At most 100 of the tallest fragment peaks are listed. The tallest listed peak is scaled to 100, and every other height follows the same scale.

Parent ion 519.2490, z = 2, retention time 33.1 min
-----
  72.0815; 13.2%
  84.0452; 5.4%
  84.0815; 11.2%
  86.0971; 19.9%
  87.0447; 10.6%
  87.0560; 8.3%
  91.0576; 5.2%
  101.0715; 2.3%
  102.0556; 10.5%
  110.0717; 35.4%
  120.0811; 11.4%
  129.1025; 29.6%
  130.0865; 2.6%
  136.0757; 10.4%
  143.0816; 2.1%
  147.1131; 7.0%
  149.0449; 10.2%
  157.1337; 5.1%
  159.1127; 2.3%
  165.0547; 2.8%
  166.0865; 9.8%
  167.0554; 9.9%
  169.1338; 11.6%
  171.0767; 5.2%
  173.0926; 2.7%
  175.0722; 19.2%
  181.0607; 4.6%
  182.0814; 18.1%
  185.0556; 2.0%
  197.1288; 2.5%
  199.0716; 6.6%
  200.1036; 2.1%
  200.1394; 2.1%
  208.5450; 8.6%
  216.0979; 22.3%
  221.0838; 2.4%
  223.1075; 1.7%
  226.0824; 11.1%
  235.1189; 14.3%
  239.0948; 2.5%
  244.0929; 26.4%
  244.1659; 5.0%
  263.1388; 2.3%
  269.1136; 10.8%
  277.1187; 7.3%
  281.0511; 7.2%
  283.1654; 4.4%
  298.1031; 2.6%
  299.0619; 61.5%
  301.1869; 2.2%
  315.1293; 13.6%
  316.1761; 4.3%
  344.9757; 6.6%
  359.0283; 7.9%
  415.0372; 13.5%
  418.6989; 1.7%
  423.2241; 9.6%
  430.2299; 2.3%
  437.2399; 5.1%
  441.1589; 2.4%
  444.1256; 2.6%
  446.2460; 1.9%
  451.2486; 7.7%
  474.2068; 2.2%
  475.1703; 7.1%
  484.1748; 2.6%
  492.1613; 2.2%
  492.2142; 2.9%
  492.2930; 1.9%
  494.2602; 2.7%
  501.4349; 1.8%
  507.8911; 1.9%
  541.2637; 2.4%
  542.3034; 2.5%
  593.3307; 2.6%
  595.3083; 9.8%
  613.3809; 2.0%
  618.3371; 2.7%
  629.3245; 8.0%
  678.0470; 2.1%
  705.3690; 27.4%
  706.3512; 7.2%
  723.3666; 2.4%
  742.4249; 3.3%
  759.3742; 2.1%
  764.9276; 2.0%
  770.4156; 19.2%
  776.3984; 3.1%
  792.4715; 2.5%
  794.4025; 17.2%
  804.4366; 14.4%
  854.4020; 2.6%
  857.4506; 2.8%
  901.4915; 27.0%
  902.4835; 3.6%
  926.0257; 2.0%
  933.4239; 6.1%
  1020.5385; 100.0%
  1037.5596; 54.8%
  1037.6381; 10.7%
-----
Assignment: NEAQTAKEF (prob. 0.99)
Calculated monoisotopic mass: 1036.4825 Da
Mass error: +0.9 ppm
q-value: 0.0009
Organism: Homo sapiens
Residues the ladder does not order: N1-E2, K7-E8
Peaks accounted for: 84.0452 = imm. E-H2O; 84.0815 = imm. K-NH3; 87.0560 = a1; 101.0715 = imm. Q; 102.0556 = imm. E; 120.0811 = imm. F; 166.0865 = y1; 216.0979 = a2; 226.0824 = b2-H2O; 244.0929 = b2; 277.1187 = y2-H2O; 298.1031 = b3-NH3; 301.1869 = int TAK; 315.1293 = b3; 423.2241 = y3; 430.2299 = int TAKE; 494.2602 = y4; 595.3083 = y5; 723.3666 = y6; 776.3984 = y7-H2O; 794.4025 = y7; 854.4020 = b8-H2O

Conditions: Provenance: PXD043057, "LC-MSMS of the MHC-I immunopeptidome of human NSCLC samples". Biological source: Homo sapiens. Conditions of this sample: material: lung tumor tissue; clinical group: non-small cell lung carcinoma; extract: MHC class I immunoprecipitation (W6/32), eluted peptides. Prep note: protease digestion skipped. The instrument in this experiment was orbitrap.